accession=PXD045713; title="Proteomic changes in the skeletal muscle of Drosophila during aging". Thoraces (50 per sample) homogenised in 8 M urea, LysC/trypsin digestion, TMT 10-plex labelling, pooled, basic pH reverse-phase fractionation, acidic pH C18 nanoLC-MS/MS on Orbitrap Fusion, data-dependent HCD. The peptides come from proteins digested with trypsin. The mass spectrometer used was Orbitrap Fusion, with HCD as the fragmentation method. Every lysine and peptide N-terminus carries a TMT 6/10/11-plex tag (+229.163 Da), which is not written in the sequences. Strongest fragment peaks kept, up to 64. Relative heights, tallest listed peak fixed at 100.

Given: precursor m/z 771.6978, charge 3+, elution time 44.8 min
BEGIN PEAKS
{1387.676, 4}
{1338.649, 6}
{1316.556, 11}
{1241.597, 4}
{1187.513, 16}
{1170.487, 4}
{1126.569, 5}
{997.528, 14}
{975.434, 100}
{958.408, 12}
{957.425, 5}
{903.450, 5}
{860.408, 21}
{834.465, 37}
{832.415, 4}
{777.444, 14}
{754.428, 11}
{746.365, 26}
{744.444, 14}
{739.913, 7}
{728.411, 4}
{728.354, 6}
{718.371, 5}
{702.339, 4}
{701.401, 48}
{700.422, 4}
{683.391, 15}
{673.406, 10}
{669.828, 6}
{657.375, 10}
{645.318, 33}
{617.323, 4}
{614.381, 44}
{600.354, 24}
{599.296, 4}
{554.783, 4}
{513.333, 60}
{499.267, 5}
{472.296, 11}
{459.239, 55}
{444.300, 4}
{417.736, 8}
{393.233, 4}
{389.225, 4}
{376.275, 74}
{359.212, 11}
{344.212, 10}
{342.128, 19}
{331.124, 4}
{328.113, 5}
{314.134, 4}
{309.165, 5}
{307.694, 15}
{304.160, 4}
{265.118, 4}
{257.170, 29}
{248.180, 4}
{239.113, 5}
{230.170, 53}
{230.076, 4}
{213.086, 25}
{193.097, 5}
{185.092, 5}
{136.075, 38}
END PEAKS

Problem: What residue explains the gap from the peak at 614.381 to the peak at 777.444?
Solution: The gap is 163.063, which matches tyrosine (Y), residue mass 163.063.

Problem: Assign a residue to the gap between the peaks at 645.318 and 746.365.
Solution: Observed 101.047, residue mass 101.048, matched to threonine (T).

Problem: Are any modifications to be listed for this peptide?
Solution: No modification to report.

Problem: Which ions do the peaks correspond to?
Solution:
  136.075 Y immonium
  185.092 internal DP-28
  213.086 internal DP
  230.076 internal ND
  230.170 intact tag
  239.113 internal TH
  257.170 y2^2+
  265.118 internal YT
  307.694 y3^2+
  328.113 internal DPD
  331.124 internal TND
  342.128 internal PDE
  344.212 b1
  376.275 y1
  389.225 y4^2+
  417.736 y5^2+
  459.239 b2
  499.267 y6^2+
  513.333 y2
  554.783 y7-18^2+
  614.381 y3
  617.323 a3
  645.318 b3
  669.828 y9^2+
  718.371 a4
  728.354 b4-18
  746.365 b4
  777.444 y4
  832.415 a5
  834.465 y5
  860.408 b5
  957.425 b6-18
  958.408 b6-17
  975.434 b6
  997.528 y6
  1126.569 y7
  1170.487 b8-17
  1187.513 b8
  1241.597 y8
  1316.556 b9
  1338.649 y9

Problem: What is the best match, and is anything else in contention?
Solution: NDWTNDPDEYGYTHK (99%)

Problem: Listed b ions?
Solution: b1, b2, b3, b4, b5, b6, b8 and b9.